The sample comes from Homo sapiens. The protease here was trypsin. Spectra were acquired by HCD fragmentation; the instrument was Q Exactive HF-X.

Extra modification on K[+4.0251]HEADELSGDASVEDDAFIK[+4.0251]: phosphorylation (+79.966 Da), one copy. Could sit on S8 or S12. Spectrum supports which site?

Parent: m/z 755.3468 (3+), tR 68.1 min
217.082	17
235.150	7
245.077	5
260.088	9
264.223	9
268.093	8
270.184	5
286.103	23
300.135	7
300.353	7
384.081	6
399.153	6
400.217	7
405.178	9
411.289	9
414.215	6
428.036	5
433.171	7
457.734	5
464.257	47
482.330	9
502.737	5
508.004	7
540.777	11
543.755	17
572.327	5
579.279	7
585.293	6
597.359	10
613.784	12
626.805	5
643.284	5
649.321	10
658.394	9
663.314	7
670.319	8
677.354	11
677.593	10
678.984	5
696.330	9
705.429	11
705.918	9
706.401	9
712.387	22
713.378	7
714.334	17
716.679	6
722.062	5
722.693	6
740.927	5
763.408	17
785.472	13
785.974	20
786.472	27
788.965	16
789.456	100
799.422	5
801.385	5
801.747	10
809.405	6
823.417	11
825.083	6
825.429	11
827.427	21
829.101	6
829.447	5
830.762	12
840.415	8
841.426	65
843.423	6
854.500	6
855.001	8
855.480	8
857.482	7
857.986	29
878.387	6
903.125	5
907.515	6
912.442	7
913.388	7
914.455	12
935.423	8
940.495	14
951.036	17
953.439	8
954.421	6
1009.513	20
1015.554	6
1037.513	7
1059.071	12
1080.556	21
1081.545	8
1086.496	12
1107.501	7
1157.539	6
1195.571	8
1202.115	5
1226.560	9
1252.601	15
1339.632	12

S12 accounts for b10^2+ at 543.755, b8 at 914.455 and b10 at 1086.496, which S8 cannot do. S12 is the modified position, so the peptide reads K[+4.0251]HEADELSGDAS[+79.9663]VEDDAFIK[+4.0251].

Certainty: near certain, 99%
Annotated peaks:
mz,ion
260.088,int. SGD
264.223,y2
270.184,b2
411.289,y3
414.215,b7^2+
457.734,b8^2+
482.330,y4
540.777,y10-98^2+
543.755,b10^2+
579.279,b11^2+
585.293,b5
597.359,y5
613.784,b12-98^2+
626.805,y12-98^2+
663.314,b13-98^2+
670.319,y13-98^2+
696.330,b6-18
712.387,y6
714.334,b6
722.693,precursor-98^3+
799.422,a7
809.405,b7-18
823.417,y7-18
827.427,b7
841.426,y7
878.387,b17-98^2+
914.455,b8
940.495,y8
1009.513,y9-98
1080.556,y10-98
1086.496,b10
1107.501,y9
1157.539,b11
1195.571,y11-98
1226.560,b12-98
1252.601,y12-98
1339.632,y13-98